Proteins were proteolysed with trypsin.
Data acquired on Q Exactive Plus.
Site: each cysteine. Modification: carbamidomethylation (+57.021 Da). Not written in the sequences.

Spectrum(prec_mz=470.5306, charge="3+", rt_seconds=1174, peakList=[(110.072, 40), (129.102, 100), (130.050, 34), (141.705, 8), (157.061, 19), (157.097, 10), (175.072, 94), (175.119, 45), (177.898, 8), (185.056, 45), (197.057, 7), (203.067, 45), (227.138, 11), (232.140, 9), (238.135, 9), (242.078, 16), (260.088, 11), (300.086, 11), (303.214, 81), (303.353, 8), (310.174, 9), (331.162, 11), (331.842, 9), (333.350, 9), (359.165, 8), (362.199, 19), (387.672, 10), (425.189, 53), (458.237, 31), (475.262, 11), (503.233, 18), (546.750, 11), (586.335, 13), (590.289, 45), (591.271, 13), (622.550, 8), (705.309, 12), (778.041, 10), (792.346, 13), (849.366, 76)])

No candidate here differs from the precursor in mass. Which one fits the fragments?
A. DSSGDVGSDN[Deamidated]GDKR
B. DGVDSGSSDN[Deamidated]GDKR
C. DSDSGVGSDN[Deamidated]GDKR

DSDSGVGSDN[Deamidated]GDKR, option C. Ion matches (b and y): 10 for A, 7 for B and 12 for C.

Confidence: 0.99
Matched peaks: 129.10 is int(GV-CO); 157.10 is int(GV); 175.07 is a2; 175.12 is y1; 185.06 is b2-H2O; 203.07 is b2; 238.14 is y4²⁺; 242.08 is int(DSG-H2O); 260.09 is int(DSG); 300.09 is b3-H2O; 303.21 is y2; 387.67 is y7-H2O²⁺; 425.19 is y8²⁺; 458.24 is y4-NH3; 475.26 is y4; 503.23 is y10²⁺; 546.75 is y11²⁺; 590.29 is y5; 705.31 is y6; 792.35 is y7; 849.37 is y8